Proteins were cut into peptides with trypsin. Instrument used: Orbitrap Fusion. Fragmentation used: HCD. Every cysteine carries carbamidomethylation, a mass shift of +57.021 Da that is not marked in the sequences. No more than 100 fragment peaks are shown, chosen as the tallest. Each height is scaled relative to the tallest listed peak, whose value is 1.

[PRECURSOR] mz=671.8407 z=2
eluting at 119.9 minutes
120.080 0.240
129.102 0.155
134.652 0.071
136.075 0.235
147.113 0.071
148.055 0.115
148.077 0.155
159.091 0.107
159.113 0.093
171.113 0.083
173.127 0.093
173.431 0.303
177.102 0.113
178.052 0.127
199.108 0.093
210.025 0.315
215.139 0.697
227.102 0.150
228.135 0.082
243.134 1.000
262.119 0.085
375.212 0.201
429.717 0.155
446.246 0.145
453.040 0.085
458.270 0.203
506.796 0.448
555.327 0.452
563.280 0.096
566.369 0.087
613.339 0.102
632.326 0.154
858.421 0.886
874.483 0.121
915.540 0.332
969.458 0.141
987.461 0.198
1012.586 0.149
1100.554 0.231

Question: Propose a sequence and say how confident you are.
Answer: LEIEPEWAYGK[Label:13C(6)15N(2)], 99%

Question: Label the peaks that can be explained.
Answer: 375.21 y3; 446.25 y4; 632.33 y5; 858.42 y7; 429.72 y7++; 987.46 y8; 1100.55 y9; 243.13 b2; 969.46 y8-H2O; 215.14 a2; 199.11 internal EP-CO; 227.10 internal EP; 136.08 imm. Y; 159.09 imm. W

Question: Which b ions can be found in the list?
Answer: b2.